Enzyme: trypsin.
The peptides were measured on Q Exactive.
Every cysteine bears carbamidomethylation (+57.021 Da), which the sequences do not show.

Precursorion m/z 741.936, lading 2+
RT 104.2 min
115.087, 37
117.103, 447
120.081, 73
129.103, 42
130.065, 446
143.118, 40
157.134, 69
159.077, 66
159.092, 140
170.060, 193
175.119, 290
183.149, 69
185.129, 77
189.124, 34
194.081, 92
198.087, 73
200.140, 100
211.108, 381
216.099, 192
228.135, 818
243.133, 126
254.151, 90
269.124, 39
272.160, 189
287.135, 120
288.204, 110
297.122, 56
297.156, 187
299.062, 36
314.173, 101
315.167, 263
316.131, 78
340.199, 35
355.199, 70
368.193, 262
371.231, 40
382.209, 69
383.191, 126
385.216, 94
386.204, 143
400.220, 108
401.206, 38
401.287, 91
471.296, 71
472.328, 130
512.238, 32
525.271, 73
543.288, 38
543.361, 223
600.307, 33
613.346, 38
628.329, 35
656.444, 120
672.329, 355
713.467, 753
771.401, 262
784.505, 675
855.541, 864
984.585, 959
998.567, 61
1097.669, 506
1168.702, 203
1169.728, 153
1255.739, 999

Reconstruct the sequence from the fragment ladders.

For the precursor at m/z 741.936 in charge state 2+, the neutral mass is 1481.857 Da.

y series, reading in from the C-terminus, initial value water plus a proton (19.018):
y1 175.119: +156.101 = R
y2 288.204: +113.085 = L/I
y3 401.287: +113.083 = L/I
y4 472.328: +71.041 = A
y5 543.361: +71.033 = A
y6 656.444: +113.083 = L/I
y7 713.467: +57.023 = G
y8 784.505: +71.038 = A
y9 855.541: +71.036 = A
y10 984.585: +129.044 = E
y11 1097.669: +113.084 = L/I
y12 1168.702: +71.033 = A
y13 1255.739: +87.037 = S
From the final y ion to the whole peptide (MH+): 227.13 = a gap consistent with A + R, or L/I + N, or Q + V

b-ion series, N-terminus onward, starting at 1.007 (a proton):
b2 228.135: +227.128 = a gap consistent with A + R, or L/I + N, or Q + V
b3 315.167: +87.032 = S
b4 386.204: +71.037 = A
b6 628.329: +242.125 = a gap consistent with E + L/I, or K + N

Reading, N- to C-terminus: <227.128>SALEAAGLAALLR (unresolved stretches are given as masses). Leu and Ile weigh the same, so both are written L.

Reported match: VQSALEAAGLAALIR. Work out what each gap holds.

227.128 Da is VQ, whose residues add up to 227.127.
Calculated mass 1481.857 Da; observed 1481.857 Da.

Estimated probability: 0.99
Peaks accounted for: internal AL-CO (157.13) | internal SA (159.08) | y_1 (175.12) | internal AL (185.13) | internal QS-H2O (198.09) | a_2 (200.14) | b_2-NH3 (211.11) | internal QS (216.10) | b_2 (228.14) | internal LE (243.13) | internal SAL-H2O (254.15) | internal QSA-H2O (269.12) | internal SAL (272.16) | internal QSA (287.14) | y_2 (288.20) | b_3-H2O (297.16) | internal ALE (314.17) | b_3 (315.17) | b_4-H2O (368.19) | b_4 (386.20) | internal QSAL (400.22) | internal SALE (401.21) | y_3 (401.29) | y_4 (472.33) | y_5 (543.36) | b_6 (628.33) | y_6 (656.44) | y_7 (713.47) | y_8 (784.51) | y_9 (855.54) | y_10 (984.59) | y_11 (1097.67) | y_12 (1168.70) | y_13 (1255.74)